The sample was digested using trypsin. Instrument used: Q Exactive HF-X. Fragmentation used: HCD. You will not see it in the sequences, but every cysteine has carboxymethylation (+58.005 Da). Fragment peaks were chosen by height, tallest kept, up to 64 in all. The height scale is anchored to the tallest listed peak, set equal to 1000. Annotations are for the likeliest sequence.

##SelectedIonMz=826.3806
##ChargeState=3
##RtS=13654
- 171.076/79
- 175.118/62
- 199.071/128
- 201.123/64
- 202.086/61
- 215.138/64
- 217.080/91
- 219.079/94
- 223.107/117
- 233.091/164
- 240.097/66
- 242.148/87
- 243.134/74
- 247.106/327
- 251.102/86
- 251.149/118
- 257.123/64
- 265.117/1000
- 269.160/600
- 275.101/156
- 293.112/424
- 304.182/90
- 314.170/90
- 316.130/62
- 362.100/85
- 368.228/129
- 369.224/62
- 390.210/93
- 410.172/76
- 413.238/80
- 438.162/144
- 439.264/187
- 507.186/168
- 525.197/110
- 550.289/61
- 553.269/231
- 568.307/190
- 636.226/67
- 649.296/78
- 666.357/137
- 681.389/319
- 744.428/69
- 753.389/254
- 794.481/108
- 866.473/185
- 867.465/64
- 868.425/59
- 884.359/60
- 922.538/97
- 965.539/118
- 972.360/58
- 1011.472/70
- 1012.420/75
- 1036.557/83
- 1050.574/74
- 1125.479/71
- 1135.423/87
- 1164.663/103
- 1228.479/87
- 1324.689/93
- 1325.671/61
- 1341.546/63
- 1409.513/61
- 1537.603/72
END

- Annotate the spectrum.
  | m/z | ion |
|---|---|
| 199.071 | int(SE-H2O) |
| 215.138 | int(LE-CO) |
| 217.080 | int(SE) |
| 223.107 | int(YS-CO) |
| 233.091 | int(YS-H2O) |
| 242.148 | int(IQ) |
| 243.134 | int(LE) |
| 251.102 | int(YS) |
| 251.149 | y2-H2O |
| 257.123 | int(QQ) |
| 265.117 | a2 |
| 269.160 | y2 |
| 275.101 | b2-H2O |
| 293.112 | b2 |
| 314.170 | int(LEA) |
| 368.228 | y3 |
| 413.238 | int(LEAV) |
| 438.162 | b3-H2O |
| 439.264 | y4 |
| 525.197 | b4-H2O |
| 568.307 | y5 |
| 681.389 | y6 |
| 794.481 | y7 |
| 922.538 | y8 |
| 1011.472 | y18^2 |
| 1135.423 | b10-H2O |
| 1324.689 | y11 |
| 1409.513 | b12-H2O |

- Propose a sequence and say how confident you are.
  EYYSEADASHCIQQILEAVLH (prob. 0.99)

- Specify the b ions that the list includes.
  b2.

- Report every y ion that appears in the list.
  y2, y3, y4, y5, y6, y7, y8, y11 and y18.

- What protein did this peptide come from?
  Calcium/calmodulin-dependent protein kinase type II subunit alpha (Camk2a, P11798, Mus musculus), residues 105 to 125; it is shared, with other genes numbering 4.